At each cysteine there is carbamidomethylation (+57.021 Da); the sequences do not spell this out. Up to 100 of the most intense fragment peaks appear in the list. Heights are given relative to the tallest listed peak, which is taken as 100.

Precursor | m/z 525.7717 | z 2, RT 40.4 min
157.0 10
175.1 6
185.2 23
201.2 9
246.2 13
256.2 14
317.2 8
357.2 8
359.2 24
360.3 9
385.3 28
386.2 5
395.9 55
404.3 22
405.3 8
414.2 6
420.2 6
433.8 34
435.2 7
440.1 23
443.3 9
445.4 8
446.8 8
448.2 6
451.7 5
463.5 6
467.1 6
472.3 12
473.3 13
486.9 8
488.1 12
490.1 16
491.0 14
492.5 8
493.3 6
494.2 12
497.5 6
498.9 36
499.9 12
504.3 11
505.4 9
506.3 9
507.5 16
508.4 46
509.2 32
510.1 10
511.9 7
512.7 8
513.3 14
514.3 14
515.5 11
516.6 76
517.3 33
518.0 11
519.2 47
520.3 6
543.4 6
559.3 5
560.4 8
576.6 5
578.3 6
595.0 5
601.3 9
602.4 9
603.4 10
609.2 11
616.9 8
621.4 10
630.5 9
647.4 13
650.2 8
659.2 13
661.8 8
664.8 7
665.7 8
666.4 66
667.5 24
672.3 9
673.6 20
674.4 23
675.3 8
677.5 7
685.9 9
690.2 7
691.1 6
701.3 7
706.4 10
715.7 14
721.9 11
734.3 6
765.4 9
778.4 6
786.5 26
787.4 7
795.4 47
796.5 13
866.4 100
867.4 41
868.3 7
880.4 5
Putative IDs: {"ALAEFDSAAR": 0.99}
Modified residues: none; Monoisotopic mass: 1049.5142 Da; Error: +14.0 ppm; Bond coverage: 8 of 9; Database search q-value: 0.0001; Measured neutral mass: 1049.529 Da
Peaks accounted for:
175.1,y_1
185.2,b_2
246.2,y_2
256.2,b_3
317.2,y_3
357.2,a_4
385.3,b_4
404.3,y_4
405.3,y_4 isotope
433.8,y_8++
516.6,prec-H2O++
519.2,y_5
520.3,y_5 isotope
647.4,b_6
666.4,y_6
667.5,y_6 isotope
734.3,b_7
778.4,y_7-NH3
795.4,y_7
796.5,y_7 isotope
866.4,y_8
867.4,y_8 isotope

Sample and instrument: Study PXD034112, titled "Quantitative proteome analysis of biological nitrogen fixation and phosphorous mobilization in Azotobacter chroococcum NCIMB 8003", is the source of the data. Sample conditions: organism: Azotobacter chroococcum; strain: NCIMB 8003; material: cells. The protease here was trypsin. Fragmentation was carried out by CID, with Orbitrap Fusion as the instrument. Fragment m/z values are accurate only to about 0.5.